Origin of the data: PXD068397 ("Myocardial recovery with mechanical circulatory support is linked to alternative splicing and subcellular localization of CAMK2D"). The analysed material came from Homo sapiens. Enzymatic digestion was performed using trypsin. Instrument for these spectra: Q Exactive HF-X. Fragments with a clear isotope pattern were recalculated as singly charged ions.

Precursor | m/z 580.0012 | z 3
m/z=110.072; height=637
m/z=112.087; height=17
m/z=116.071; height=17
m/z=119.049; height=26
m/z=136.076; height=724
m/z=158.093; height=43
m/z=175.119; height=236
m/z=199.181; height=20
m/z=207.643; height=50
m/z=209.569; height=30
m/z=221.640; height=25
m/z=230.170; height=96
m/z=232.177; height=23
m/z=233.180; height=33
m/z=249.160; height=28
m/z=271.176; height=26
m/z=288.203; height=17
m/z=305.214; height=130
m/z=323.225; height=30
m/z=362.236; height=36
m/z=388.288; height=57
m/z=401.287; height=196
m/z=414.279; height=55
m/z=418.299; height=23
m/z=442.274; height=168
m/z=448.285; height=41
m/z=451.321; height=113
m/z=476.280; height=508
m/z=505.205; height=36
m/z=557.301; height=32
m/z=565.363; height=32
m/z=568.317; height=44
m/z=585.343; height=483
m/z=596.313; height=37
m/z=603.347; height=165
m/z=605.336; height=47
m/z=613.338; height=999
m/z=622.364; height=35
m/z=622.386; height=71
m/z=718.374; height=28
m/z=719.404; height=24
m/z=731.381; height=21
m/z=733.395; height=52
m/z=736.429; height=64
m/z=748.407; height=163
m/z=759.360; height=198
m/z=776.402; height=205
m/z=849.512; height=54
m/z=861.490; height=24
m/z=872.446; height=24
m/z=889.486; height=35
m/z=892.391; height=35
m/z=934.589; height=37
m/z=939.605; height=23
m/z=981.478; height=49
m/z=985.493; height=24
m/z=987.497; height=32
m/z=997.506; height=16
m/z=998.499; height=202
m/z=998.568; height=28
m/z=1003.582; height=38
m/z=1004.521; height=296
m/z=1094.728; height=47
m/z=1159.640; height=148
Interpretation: [+304.2071]-GNHYILNGNK[+304.2071], 99%
PTMs: a TMTpro tag on the N-terminus and a TMTpro tag on K10
Chemical formula: C65[13C]14H126N18[15N]4O21
Matched intensity: 60%
Backbone bonds with an ion: 9 of 9
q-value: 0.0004
Source protein: Isovaleryl-CoA dehydrogenase, mitochondrial (IVD, P26440)
Neutral mass: 1736.982 Da
Order not fixed by the main ion series: none
Peak labels:
110.072	imm(H)
136.076	imm(Y)
305.214	intact tag
362.236	b(1)+
448.285	a(2)+
451.321	y(1)+
476.280	b(2)+
565.363	y(2)+
585.343	a(3)+
596.313	b(3)-NH3+
613.338	b(3)+
622.386	y(3)+
719.404	y(4)-NH3+
736.429	y(4)+
748.407	a(4)+
776.402	b(4)+
849.512	y(5)+
861.490	a(5)+
889.486	b(5)+